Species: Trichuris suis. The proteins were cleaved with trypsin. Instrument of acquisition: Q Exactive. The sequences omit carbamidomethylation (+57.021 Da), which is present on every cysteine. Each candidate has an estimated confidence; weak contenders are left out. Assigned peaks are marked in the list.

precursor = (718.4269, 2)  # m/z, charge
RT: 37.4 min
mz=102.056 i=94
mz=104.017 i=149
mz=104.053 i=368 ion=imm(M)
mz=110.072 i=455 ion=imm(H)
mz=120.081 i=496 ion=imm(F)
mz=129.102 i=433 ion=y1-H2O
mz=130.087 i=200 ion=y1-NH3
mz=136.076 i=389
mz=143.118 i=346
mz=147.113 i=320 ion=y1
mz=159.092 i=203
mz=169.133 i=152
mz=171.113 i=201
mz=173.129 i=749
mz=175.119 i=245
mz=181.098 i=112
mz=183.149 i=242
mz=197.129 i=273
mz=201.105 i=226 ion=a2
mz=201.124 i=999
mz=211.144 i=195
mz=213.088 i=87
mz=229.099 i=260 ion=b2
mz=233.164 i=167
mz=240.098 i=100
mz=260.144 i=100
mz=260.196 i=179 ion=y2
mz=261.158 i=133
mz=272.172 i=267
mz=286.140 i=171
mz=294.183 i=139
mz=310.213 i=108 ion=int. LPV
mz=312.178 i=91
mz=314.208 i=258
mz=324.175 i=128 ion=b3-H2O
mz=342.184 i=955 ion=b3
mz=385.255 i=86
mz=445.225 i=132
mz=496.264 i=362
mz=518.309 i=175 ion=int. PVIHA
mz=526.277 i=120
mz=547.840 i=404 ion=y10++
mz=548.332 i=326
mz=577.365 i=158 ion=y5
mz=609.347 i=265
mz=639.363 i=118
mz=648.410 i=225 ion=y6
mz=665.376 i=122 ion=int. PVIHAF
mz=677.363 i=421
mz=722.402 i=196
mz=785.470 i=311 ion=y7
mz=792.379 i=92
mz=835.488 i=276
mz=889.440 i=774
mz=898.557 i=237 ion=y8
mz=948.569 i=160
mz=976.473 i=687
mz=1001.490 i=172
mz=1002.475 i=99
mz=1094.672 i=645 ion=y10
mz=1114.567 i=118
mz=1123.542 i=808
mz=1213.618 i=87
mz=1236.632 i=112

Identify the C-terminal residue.
Lysine, written K.

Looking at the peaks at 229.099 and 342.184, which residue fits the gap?
The interval measures 113.085 and matches leucine or isoleucine (L/I), residue mass 113.084.

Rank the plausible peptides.
MPLPVIHAFGILK, secure
Likely co-fragmented peptide: SLIFSPDEYIPR, 2+, precursor 718.87. Ions: y1 175.119, b2 201.124, y2 272.172, b3 314.208, y3 385.255, y5 677.363, y7 889.440, y8 976.473, y9 1123.542, y10 1236.632